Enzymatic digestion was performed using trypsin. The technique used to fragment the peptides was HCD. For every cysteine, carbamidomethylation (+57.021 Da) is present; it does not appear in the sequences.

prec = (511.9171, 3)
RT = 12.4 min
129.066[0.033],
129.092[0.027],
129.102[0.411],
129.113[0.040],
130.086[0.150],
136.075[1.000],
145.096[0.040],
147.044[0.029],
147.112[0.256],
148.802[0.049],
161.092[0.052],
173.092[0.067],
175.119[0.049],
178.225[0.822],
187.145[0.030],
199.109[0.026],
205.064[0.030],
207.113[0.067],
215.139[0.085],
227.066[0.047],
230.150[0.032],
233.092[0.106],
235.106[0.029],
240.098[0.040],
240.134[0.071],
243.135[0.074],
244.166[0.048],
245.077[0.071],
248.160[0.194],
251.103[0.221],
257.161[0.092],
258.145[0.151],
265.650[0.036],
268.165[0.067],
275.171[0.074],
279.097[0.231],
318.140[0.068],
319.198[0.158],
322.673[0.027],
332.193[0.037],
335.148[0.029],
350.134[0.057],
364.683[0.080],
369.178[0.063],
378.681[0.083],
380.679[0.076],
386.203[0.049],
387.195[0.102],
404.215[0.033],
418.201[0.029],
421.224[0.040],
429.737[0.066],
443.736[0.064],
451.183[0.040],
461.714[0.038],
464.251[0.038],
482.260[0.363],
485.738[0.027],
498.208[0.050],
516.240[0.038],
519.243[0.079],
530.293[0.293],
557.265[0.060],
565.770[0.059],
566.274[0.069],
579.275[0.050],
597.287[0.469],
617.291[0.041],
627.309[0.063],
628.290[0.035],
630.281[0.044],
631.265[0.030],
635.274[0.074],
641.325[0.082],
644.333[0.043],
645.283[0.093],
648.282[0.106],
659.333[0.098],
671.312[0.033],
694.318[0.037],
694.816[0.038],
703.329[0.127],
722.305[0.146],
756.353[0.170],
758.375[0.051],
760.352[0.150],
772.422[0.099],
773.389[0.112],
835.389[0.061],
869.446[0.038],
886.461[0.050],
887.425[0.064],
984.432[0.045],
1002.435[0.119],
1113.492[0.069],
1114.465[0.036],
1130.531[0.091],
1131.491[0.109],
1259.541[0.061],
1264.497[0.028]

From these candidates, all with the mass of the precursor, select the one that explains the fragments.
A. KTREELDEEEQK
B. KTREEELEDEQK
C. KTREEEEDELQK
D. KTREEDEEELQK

Selected: B, KTREEELEDEQK. Count of matched b and y ions: 11 for A, 17 for B, 10 for C and 8 for D.

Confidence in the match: 99%
Fragment matches:
| m/z | ion |
|---|---|
| 147.112 | y1 |
| 275.171 | y2 |
| 404.215 | y3 |
| 519.243 | y4 |
| 648.282 | y5 |
| 703.329 | y11^2 |
| 230.150 | b2 |
| 644.333 | b5 |
| 322.673 | b5^2 |
| 773.389 | b6 |
| 387.195 | b6^2 |
| 886.461 | b7 |
| 443.736 | b7^2 |
| 1130.531 | b9 |
| 565.770 | b9^2 |
| 630.281 | b10^2 |
| 694.318 | b11^2 |
| 129.102 | y1-18 |
| 130.086 | y1-17 |
| 257.161 | y2-18 |
| 258.145 | y2-17 |
| 386.203 | y3-18 |
| 631.265 | y5-17 |
| 1002.435 | y8-17 |
| 1131.491 | y9-17 |
| 694.816 | y11-17^2 |
| 627.309 | b5-17 |
| 756.353 | b6-17 |
| 378.681 | b6-17^2 |
| 869.446 | b7-17 |
| 1113.492 | b9-17 |
| 557.265 | b9-17^2 |
| 516.240 | TREE internal |
| 129.113 | R immonium |
| 566.274 | b9^2 13C |